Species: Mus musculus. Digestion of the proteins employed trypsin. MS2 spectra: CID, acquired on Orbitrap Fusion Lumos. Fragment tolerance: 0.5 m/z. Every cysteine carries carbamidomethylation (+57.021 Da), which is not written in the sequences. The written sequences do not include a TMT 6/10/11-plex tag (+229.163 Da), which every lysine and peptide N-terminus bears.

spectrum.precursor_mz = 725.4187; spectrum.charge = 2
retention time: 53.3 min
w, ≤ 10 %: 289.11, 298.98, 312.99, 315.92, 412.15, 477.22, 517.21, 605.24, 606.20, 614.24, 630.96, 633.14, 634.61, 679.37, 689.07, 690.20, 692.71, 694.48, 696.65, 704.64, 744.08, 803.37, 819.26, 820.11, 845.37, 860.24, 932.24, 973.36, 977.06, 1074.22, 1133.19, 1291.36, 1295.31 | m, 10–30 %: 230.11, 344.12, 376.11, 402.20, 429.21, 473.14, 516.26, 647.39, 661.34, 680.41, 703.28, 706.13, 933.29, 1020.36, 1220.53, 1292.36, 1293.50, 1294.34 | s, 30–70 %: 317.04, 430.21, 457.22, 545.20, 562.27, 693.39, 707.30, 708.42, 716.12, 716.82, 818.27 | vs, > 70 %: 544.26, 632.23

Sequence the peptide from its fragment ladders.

Precursor m/z 725.4187, charge 2+, neutral mass 1448.823 Da.

y series (read from the C-terminus; start 19.018, water plus a proton):
y1 376.11: +357.09 = K(+229.16)
y2 477.22: +101.11 = T
y4 647.39: +170.17 = a gap that could be A + V, or G + L/I
y6 818.27: +170.88 = a gap that could be G + N
y7 933.29: +115.02 = D
y8 1020.36: +87.07 = S
Final y -> MH+: 429.47 = a gap that could be A + E, or L/I + S, or T + V, after taking off the terminal +229.16

b series (read from the N-terminus; start 1.007, a proton):
b1 317.04: +316.03 = S with the terminal +229.16
b2 430.21: +113.17 = L/I
b4 632.23: +202.02 = a gap that could be A + M, or D + S, or T + T
b5 689.07: +56.84 = G
b6 803.37: +114.30 = N
b7 860.24: +56.87 = G
b8 973.36: +113.12 = L/I
b9 1074.22: +100.86 = T
The gap from the last b ion to the whole peptide (MH+, less water) is 357.60, which corresponds to K(+229.16)

The match is the peptide SISDGNGLTK. Its calculated mass is 1448.824 Da. These steps cannot tell L from I.

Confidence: firm, 99%
Explained peaks: 632.23 = b4, 818.27 = y6, 430.21 = b2, 317.04 = b1, 716.12 = parent-18^2+, 647.39 = y4, 933.29 = y7, 1020.36 = y8, 376.11 = y1, 402.20 = a2, 412.15 = b2-18, 819.26 = y6 isotope, 803.37 = b6, 477.22 = y2, 973.36 = b8, 633.14 = b4 isotope, 1074.22 = b9, 614.24 = b4-18, 289.11 = a1, 689.07 = b5, 860.24 = b7